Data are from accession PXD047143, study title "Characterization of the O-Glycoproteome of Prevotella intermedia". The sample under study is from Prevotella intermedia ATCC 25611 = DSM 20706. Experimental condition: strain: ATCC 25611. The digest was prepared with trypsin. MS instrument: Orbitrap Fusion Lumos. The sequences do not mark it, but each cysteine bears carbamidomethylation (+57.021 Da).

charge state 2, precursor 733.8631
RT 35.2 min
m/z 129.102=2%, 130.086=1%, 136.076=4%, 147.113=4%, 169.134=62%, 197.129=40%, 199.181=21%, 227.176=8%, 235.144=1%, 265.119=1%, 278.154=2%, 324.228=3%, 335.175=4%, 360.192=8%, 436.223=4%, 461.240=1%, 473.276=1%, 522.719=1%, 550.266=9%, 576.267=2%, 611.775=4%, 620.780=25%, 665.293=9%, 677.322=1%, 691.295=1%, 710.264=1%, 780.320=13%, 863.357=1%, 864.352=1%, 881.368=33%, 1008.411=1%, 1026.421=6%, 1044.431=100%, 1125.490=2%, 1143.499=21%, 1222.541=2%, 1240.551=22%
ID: LLPVYTDDNTGMK (99%)
Molecular formula: C64H103N15O22S
Precursor mass error: -0.4 ppm
Share of listed intensity explained: 99%
Bond coverage: 12 of 12
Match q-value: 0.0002
Observed mass: 1465.712 Da
Cleavage: one end was not made by the enzyme
Assigned peaks:
- 129.102: y1-H2O+
- 130.086: y1-NH3+
- 136.076: immonium Y
- 147.113: y1+
- 169.134: internal PV-CO
- 197.129: internal PV
- 199.181: a2+
- 227.176: b2+
- 265.119: internal YT
- 278.154: y2+
- 324.228: b3+
- 335.175: y3+
- 360.192: internal PVY
- 436.223: y4+
- 461.240: internal PVYT
- 473.276: internal LPVY
- 522.719: y9++
- 550.266: y5+
- 576.267: internal PVYTD
- 611.775: y11-H2O++
- 620.780: y11++
- 665.293: y6+
- 677.322: y12++
- 691.295: internal PVYTDD
- 780.320: y7+
- 863.357: y8-H2O+
- 881.368: y8+
- 1026.421: y9-H2O+
- 1044.431: y9+
- 1125.490: y10-H2O+
- 1143.499: y10+
- 1222.541: y11-H2O+
- 1240.551: y11+